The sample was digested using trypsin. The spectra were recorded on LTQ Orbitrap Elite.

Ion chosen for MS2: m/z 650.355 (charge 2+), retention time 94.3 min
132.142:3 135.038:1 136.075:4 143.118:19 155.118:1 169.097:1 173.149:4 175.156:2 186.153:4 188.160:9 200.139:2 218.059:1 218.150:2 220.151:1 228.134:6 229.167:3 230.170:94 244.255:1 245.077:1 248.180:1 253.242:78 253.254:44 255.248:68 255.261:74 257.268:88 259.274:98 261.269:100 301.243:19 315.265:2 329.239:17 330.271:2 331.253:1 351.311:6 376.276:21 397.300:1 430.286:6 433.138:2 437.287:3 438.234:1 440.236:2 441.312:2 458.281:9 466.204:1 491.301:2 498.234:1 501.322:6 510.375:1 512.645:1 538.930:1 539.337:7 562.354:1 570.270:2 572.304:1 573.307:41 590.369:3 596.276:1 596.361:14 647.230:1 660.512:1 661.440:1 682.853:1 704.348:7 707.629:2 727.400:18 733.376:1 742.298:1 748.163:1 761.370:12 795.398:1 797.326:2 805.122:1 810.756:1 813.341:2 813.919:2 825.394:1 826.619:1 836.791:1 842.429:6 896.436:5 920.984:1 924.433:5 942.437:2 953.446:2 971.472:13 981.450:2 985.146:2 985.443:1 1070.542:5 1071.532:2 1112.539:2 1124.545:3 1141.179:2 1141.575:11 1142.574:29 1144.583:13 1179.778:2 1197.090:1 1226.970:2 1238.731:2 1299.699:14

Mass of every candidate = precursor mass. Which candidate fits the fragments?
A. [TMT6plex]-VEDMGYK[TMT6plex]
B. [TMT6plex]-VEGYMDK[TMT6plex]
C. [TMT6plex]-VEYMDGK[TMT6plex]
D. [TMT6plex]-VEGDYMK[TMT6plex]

The answer is A, [TMT6plex]-VEDMGYK[TMT6plex].

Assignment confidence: 99%
Assignments: whole tag 230.170, b3 573.307, y1 376.276, a1 301.243, y4 727.400, b1 329.239, y3 596.361, p 1299.699, y6 971.472, b5 761.370, b2 458.281, b4 704.348, y2 539.337, a2 430.286, y5 842.429, a6 896.436, b6 924.433, Imm-Y 136.075, y5-17 825.394, a5 733.376